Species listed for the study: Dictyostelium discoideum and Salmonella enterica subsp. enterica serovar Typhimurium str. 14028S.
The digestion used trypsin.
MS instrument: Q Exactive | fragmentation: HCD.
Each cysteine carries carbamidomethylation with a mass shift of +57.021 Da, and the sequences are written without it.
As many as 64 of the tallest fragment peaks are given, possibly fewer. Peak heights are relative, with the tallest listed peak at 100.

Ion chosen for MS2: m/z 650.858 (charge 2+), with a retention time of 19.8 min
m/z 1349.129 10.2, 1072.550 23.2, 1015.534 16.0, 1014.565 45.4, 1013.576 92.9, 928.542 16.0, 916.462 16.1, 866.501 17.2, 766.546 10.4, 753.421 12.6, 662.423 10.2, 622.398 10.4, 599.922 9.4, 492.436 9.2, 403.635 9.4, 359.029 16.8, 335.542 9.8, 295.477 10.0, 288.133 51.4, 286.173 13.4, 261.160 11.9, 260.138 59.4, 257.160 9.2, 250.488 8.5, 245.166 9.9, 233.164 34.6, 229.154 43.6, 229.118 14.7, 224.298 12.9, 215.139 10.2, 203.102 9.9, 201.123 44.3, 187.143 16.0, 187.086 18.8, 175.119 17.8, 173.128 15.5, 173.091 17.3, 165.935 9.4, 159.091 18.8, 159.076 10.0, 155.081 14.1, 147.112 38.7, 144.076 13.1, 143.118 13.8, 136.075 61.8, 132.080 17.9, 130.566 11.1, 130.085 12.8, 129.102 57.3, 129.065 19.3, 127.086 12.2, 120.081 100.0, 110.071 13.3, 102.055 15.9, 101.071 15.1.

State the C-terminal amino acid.
Leucine or isoleucine (L/I)

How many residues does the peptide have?
11 residues long.

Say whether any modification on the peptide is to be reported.
No modifications to list.

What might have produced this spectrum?
TWFLRPDVGPL [0.99]

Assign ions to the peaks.
120.08 = immonium F, 1013.58 = y(9), 260.14 = a(2), 288.13 = b(2), 229.15 = y(2), 1072.55 = b(9), 159.09 = immonium W, 866.50 = y(8), 916.46 = b(7), 1015.53 = b(8), 286.17 = y(3), 753.42 = y(7)

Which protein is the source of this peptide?
Conditioned medium factor receptor 1 (cmfB, Q9U641, Dictyostelium discoideum), residues 476 to 486.

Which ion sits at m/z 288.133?
The ion b(2) gives the peak at m/z 288.133; it corresponds to the first 2 residues (TW), charge 1+.

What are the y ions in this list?
y2, y3, y7, y8 and y9.

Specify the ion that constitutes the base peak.
The peak at m/z 120.081 is assigned to immonium F, which represents the immonium ion of phenylalanine.